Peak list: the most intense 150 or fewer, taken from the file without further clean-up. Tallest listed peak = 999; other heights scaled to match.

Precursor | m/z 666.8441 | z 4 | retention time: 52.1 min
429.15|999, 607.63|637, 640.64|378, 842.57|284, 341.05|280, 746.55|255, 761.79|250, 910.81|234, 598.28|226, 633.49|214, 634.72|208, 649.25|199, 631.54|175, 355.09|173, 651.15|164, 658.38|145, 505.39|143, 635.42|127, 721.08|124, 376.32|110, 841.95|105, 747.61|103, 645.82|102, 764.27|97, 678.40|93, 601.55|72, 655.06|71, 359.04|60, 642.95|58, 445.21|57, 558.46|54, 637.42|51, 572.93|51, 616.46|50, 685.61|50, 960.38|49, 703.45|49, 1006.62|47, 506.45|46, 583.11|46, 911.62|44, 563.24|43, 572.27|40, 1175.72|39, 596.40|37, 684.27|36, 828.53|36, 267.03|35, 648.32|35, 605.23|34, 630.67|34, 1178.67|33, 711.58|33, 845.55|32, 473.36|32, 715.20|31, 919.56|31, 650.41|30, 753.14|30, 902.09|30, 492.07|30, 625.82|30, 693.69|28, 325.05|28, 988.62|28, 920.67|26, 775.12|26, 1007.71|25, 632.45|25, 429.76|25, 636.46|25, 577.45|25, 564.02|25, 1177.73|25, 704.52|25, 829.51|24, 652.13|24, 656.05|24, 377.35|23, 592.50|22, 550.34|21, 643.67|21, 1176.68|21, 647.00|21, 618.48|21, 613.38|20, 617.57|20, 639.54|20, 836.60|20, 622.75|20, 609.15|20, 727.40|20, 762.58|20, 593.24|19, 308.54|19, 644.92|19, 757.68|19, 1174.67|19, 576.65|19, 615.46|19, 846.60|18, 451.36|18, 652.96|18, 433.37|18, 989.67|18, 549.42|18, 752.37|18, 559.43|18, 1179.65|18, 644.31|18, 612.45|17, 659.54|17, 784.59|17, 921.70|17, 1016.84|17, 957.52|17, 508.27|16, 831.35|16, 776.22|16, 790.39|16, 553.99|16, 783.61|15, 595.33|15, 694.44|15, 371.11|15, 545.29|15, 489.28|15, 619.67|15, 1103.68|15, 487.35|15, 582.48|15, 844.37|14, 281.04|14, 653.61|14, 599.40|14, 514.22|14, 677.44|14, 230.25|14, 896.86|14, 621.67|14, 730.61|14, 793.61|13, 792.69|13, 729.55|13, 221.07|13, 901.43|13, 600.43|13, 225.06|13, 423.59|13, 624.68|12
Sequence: (+229.16)-LTSGDSESHPEPTDHVLQEK(+229.16) (almost certain)
Molecular formula: C108[13C]8H184N28[15N]2O41 | Monoisotopic mass: 2663.3444 Da | Precursor error: +1.1 ppm | Bond coverage: 10 of 19 | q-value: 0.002 | Source protein: Telomerase protein component 1 (TEP1, Q99973) | Position in protein: 225-244 | Neutral mass: 2663.347 Da
Fragment matches: 376.32 y1 | 505.39 y2 | 633.49 y3 | 746.55 y4 | 845.55 y5 | 761.79 y11(2+) | 703.45 b5 | 919.56 b7 | 1006.62 b8 | 841.95 b14(2+) | 910.81 b15(2+) | 607.63 b15(3+) | 640.64 b16(3+) | 678.40 b17(3+) | 721.08 b18(3+) | 377.35 y1 isotope | 506.45 y2 isotope | 704.52 b5 isotope | 747.61 y4 isotope | 846.60 y5 isotope | 1007.71 b8 isotope

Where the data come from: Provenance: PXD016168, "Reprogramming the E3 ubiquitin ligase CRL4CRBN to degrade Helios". Species of origin: Homo sapiens. Conditions of this sample: run type: fraction series; strain: Jurkat; material: cells; health: T-cell acute lymphoblastic leukemia cell line; time: 4 hours; tmt channels: vehicle (DMSO) x3, ALV1 1 µM, ALV2 1 µM; fraction: 20. Digestion protease: trypsin. Fragmentation was carried out by CID, with Orbitrap Fusion Lumos as the instrument. Fragment m/z values are accurate only to about 0.5.